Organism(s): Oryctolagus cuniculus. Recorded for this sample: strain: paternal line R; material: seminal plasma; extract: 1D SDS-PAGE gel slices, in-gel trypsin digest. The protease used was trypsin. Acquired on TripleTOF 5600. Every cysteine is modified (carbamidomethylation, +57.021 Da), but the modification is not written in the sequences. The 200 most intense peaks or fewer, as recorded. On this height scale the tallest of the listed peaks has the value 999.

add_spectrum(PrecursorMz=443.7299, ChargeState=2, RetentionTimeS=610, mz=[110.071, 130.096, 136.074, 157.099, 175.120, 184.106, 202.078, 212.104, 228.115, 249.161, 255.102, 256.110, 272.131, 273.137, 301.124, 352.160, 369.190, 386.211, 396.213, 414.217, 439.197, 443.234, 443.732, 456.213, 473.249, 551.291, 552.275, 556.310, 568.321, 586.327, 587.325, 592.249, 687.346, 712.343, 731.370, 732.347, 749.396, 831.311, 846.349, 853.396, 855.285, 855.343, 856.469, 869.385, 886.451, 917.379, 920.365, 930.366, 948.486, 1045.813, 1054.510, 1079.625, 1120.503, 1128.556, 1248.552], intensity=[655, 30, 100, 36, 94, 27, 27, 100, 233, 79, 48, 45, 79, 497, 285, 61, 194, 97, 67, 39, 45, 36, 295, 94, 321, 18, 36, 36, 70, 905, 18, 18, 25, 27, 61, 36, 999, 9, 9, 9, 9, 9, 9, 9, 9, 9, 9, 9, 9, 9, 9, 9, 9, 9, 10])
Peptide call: HYLSPNR, very high, 99%
Modifications: none
Chemical formula: C39H59N13O11
Share of listed intensity explained: 82%
Backbone bonds with an ion: 5 of 6
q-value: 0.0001
Protein match: Ribonuclease A M1 (RAM1, G1TMG1)
Protein positions: 37-43
Measured neutral mass: 885.445 Da
Order not fixed by the main ion series: P5-N6
Fragment ions: 749.396: y6; 586.327: y5; 110.071: imm. H; 273.137: a2; 473.249: y4; 443.732: precursor++; 301.124: b2; 369.190: y3-NH3; 136.074: imm. Y; 212.104: PN internal; 386.211: y3; 175.120: y1; 456.213: y4-NH3; 272.131: y2-NH3; 568.321: y5-H2O; 731.370: y6-H2O; 414.217: b3; 712.343: b6; 587.325: y5 M+1; 886.451: precursor